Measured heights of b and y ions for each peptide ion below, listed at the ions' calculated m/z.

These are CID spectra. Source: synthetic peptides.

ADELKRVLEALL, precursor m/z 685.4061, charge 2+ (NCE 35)
picco 619.859: 1.000 b11++ / picco 563.317: 0.390 b10++ / picco 592.374: 0.270 y10++ / picco 527.853: 0.250 y9++ / picco 925.547: 0.230 b8 /
picco 813.519: 0.130 y7 / picco 657.418: 0.110 y6 / picco 1054.589: 0.100 b9 / picco 429.198: 0.090 b4 / picco 316.114: 0.070 b3 /
picco 463.277: 0.060 b8++ / picco 713.394: 0.060 b6 / picco 812.462: 0.060 b7 / picco 1125.626: 0.060 b10 / picco 245.186: 0.040 y2 /
picco 557.293: 0.040 b5 / picco 649.888: 0.040 y11++ / picco 941.614: 0.040 y8 / picco 471.311: 0.030 y8++ / picco 445.266: 0.020 y4 /
picco 558.350: 0.020 y5

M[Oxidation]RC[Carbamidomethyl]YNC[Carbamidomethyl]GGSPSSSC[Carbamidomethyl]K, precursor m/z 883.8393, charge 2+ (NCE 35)
picco 665.292: 1.000 y6 / picco 866.367: 0.583 y9 / picco 1102.386: 0.583 b9 / picco 809.346: 0.333 y8 / picco 394.175: 0.250 y3 /
picco 481.208: 0.250 y4 / picco 958.333: 0.250 b7 / picco 1286.471: 0.250 b11 / picco 752.324: 0.167 y7 / picco 810.787: 0.167 b14++ /
picco 901.311: 0.167 b6 / picco 1026.398: 0.167 y10 / picco 1140.441: 0.167 y11 / picco 1463.535: 0.167 y13 / picco 568.240: 0.083 y5 /
picco 1015.354: 0.083 b8 / picco 1460.535: 0.083 b13

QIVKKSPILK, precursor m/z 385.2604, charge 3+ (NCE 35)
picco 373.281: 1.000 y3 / picco 470.334: 0.220 y4 / picco 456.816: 0.160 y8++ / picco 557.366: 0.160 y5 / picco 235.670: 0.130 y4++ /
picco 343.234: 0.130 y6++ / picco 504.334: 0.080 b9++ / picco 130.602: 0.050 y2++ / picco 147.113: 0.050 y1 / picco 407.281: 0.050 y7++ /
picco 513.358: 0.050 y9++ / picco 260.197: 0.040 y2 / picco 242.150: 0.030 b2 / picco 685.461: 0.030 y6 / picco 469.313: 0.020 b4 /
picco 597.408: 0.020 b5 / picco 235.160: 0.010 b4++ / picco 299.208: 0.010 b5++ / picco 342.724: 0.010 b6++